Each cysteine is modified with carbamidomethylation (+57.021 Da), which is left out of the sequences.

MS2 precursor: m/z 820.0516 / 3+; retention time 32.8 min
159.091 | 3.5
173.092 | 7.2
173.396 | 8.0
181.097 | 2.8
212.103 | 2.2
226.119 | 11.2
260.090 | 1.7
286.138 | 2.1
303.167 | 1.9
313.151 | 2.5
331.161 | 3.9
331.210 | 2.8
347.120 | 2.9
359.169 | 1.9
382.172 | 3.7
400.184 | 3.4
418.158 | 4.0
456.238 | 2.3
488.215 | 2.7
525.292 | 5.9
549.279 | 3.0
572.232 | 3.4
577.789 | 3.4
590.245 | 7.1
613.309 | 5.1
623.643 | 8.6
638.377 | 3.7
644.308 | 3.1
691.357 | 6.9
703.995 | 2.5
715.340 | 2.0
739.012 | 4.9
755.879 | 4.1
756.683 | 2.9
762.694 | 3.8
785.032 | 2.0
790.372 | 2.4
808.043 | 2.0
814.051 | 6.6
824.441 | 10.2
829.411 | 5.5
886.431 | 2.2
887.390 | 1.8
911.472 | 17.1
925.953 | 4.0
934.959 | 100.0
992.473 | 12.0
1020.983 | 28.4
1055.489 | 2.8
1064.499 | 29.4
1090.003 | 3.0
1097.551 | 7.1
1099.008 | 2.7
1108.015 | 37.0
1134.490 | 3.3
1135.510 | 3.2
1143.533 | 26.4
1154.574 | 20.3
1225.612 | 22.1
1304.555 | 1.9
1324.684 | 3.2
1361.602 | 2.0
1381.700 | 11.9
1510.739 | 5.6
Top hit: ATASSGDPNFEGVAGWSGELGHGVR [99%]
Formula: C105H156N32O37; Calculated monoisotopic mass: 2457.1309 Da; Error: +0.8 ppm; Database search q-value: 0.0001; Source protein: NADH-quinone oxidoreductase subunit I (nqo9, A0A0D8FXH4); Location: 166-190; Species: Ferrimicrobium acidiphilum; Observed mass: 2457.133 Da; Order not shown by the fragments: A1-T2, G18-E19, G21-H22, G23-R25
Fragment annotation: 159.091 = W immonium, 173.092 = b2, 212.103 = int(PN), 226.119 = b3-H2O, 260.090 = int(SGD), 286.138 = int(EGV), 303.167 = a4, 313.151 = b4-H2O, 331.161 = b4, 331.210 = y3, 347.120 = int(SSGD), 400.184 = b5-H2O, 456.238 = y9++, 488.215 = int(PNFE), 525.292 = y5, 549.279 = y10++, 572.232 = b7-H2O, 577.789 = y11++, 590.245 = b7, 613.309 = y12++, 638.377 = y6, 644.308 = int(PNFEGV), 691.357 = y14++, 739.012 = y22+++, 755.879 = y15++, 762.694 = y23+++, 814.051 = parent-H2O+++, 824.441 = y8, 829.411 = y16++, 886.431 = y17++, 911.472 = y9, 925.953 = y18-H2O++, 934.959 = y18++, 992.473 = y19++, 1020.983 = y20++, 1055.489 = y21-H2O++, 1064.499 = y21++, 1097.551 = y10, 1099.008 = y22-H2O++, 1108.015 = y22++, 1143.533 = y23++, 1154.574 = y11, 1225.612 = y12, 1324.684 = y13, 1361.602 = b15, 1381.700 = y14, 1510.739 = y15

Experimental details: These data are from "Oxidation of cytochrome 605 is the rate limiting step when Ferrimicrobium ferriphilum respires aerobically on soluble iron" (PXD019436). organism=Ferrimicrobium acidiphilum DSM 19497. Sample details: run type: fraction series; strain: DSM 19497; material: cells; fraction: basic reverse phase fraction 09. The peptides result from digestion with trypsin. Spectra from Orbitrap Fusion, fragmentation method HCD.